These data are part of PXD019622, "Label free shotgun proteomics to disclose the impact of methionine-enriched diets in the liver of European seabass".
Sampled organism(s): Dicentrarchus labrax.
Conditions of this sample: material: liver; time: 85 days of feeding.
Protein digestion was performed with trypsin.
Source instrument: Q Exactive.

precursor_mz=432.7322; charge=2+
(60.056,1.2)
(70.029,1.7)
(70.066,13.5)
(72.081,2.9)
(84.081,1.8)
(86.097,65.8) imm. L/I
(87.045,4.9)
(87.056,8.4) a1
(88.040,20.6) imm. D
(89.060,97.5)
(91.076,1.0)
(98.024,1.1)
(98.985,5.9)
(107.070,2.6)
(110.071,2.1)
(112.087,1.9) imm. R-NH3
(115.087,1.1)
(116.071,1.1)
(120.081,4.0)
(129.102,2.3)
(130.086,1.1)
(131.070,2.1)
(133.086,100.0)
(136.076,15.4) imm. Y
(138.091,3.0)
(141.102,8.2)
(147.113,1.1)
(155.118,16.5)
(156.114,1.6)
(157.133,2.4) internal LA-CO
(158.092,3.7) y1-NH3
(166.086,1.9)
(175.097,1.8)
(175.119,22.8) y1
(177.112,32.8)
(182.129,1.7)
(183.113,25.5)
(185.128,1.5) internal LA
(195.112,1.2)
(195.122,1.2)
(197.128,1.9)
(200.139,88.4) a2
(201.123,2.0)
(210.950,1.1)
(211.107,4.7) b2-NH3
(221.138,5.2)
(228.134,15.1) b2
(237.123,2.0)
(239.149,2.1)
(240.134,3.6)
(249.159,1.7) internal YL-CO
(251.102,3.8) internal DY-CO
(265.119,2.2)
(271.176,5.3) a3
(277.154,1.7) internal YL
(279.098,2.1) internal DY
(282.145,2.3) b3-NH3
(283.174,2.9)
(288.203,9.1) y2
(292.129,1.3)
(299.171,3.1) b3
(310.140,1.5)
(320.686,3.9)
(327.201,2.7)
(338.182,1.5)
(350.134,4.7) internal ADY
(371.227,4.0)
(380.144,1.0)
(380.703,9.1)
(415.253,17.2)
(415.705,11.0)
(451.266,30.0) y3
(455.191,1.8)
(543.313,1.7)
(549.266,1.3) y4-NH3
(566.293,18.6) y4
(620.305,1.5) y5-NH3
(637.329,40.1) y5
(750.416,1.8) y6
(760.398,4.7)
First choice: NLADYLR
Probability correct: 99%
PTMs: none
Chemical formula: C38H61N11O12
Calculated mass: 863.4501 Da
Cleavages seen: 6 of 6
Neutral mass: 863.450 Da